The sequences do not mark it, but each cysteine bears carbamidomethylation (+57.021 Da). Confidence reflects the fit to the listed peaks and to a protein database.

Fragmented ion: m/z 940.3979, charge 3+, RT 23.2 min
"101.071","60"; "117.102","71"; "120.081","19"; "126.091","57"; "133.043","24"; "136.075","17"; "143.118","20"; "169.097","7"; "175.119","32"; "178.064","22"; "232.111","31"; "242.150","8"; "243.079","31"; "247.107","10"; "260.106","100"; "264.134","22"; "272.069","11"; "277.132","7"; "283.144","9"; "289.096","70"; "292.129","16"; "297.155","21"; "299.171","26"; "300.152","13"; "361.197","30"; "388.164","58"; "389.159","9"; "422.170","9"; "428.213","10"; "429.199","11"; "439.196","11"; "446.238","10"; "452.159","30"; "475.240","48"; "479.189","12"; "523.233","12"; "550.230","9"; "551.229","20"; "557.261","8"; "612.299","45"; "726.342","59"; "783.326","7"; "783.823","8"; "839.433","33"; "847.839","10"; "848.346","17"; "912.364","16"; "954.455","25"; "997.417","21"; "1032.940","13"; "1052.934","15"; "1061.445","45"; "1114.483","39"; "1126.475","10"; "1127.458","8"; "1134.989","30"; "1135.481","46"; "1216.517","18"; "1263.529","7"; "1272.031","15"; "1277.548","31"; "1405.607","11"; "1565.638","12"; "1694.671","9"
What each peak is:
y1 +R 175.12
y2 +W 361.20
y3 +N 475.24
y4 +H 612.30
y5 +N 726.34
y6 +I 839.43
y7 +D 954.46
y8 +C 1114.48
y9 +Y 1277.55
y10 +Q 1405.61
y11 +C 1565.64
y11++ 783.33
y12 +E 1694.67
y12++ 847.84
y13++ +E 912.36
y14++ +K[+42.0106] 997.42
y15++ +A 1032.94
y16++ +G 1061.45
y17++ +F 1134.99
y18++ +Y 1216.52
b2 +VC 260.11
b3 +Q 388.16
b4 +Y 551.23
y16-NH3++ 1052.93
y17-NH3++ 1126.48
y19-NH3++ 1272.03
a2 232.11
a4 523.23
int AK[+42.0106] 242.15
int QY-CO 264.13
int CQ 289.10
int QY 292.13
int GAK[+42.0106] 299.17
int GAK[+42.0106]E 428.21
int K[+42.0106]EE 429.20
int QYF 439.20
int FGAK[+42.0106] 446.24
int CQY 452.16
Imm-Q 101.07
Imm-F 120.08
Imm-K(ac)-NH3 126.09
Imm-C(cam) 133.04
Imm-Y 136.08
Imm-K(ac) 143.12
y11++ 13C 783.82
y12++ 13C 848.35
y17++ 13C 1135.48
Leading candidate: VCQYFGAK[+42.0106]EECQYCDINHNWR [very high]
PTMs: acetylation on K8
Theoretical neutral mass: 2818.1686 Da
Error: +1.1 ppm
Share of listed intensity explained: 83%
Bonds covered: 19 of 20
Taxon: Streptomyces coelicolor
Measured neutral mass: 2818.172 Da

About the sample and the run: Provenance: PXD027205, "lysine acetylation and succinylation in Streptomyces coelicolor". Sample organism: Streptomyces coelicolor. The sample: strain: M145; material: mycelium cells; medium: TSB with 50 mM glucose; time: log phase, 2 days. Proteins were digested with trypsin. Instrument and fragmentation method: Q Exactive HF-X, HCD.